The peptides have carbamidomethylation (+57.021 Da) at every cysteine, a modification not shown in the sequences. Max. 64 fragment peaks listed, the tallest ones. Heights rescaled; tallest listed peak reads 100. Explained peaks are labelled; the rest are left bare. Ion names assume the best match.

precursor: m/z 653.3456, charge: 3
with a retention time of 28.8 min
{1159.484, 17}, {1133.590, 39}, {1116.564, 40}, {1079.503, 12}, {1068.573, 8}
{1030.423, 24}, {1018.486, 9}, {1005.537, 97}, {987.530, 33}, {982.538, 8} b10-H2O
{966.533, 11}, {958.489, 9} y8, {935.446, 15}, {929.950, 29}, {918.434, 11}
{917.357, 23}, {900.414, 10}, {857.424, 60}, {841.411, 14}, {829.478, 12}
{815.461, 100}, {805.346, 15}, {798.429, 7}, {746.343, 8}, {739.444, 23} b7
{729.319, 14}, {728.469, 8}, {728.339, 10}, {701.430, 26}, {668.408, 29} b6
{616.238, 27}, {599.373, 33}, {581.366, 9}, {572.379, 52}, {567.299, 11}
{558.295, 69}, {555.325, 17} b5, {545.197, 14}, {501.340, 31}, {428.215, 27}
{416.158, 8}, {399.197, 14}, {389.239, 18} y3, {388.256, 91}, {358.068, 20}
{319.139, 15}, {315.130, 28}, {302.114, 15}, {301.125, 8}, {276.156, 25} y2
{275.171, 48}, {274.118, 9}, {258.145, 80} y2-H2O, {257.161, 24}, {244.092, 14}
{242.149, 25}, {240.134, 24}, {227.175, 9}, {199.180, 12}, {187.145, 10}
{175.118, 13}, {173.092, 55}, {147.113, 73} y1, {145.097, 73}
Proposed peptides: {"VRGELIASSSTPENQIEK": "good"}
PTMs: none | Formula: C82H140N24O31 | Precursor mass error: +1.7 ppm | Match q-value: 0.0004 | Species: Sordaria macrospora | Observed mass: 1957.015 Da | Stretches of unproven order: V1-L5, T11-Q15

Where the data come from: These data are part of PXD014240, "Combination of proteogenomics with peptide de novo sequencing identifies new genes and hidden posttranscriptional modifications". organism=Sordaria macrospora. The sample: strain: R19027 (wild type); genotype: wild type; genome: PRJNA391581; material: mycelium; time: 7 days; medium: BMM liquid medium; method: trypsin digestion, pH 8. The proteins underwent trypsin digestion.